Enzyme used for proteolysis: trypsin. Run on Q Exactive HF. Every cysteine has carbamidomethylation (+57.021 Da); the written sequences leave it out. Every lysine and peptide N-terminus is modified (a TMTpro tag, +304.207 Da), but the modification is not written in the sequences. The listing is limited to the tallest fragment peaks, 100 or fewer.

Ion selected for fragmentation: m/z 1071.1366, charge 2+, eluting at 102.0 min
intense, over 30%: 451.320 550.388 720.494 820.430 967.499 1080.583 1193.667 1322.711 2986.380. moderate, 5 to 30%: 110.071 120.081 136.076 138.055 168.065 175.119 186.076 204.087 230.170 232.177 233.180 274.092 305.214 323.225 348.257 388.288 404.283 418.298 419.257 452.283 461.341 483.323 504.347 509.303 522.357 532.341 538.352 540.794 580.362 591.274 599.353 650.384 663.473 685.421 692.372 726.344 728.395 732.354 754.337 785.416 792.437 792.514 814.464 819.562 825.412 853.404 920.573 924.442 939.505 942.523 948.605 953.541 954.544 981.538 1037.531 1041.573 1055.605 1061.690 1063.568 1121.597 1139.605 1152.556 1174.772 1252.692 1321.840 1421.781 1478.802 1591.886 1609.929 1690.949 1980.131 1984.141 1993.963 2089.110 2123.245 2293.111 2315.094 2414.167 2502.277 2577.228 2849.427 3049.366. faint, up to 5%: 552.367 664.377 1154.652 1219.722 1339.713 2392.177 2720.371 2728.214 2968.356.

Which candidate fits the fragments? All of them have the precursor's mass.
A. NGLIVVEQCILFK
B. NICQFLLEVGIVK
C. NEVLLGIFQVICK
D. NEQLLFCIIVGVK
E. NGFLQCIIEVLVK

NICQFLLEVGIVK, option B. Tally of matched b and y ions: 3 for A, 22 for B, 3 for C, 7 for D and 7 for E.

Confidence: 0.99
Fragment annotation: 120.081 imm(F); 305.214 tag ion; 419.257 b1; 451.320 y1; 504.347 a2; 532.341 b2; 550.388 y2; 663.473 y3; 664.377 a3; 692.372 b3; 720.494 y4; 792.437 a4; 819.562 y5; 820.430 b4; 939.505 a5; 948.605 y6; 967.499 b5; 1061.690 y7; 1080.583 b6; 1174.772 y8; 1193.667 b7; 1321.840 y9; 1322.711 b8; 1421.781 b9; 1478.802 b10; 1591.886 b11; 1609.929 y11; 1690.949 b12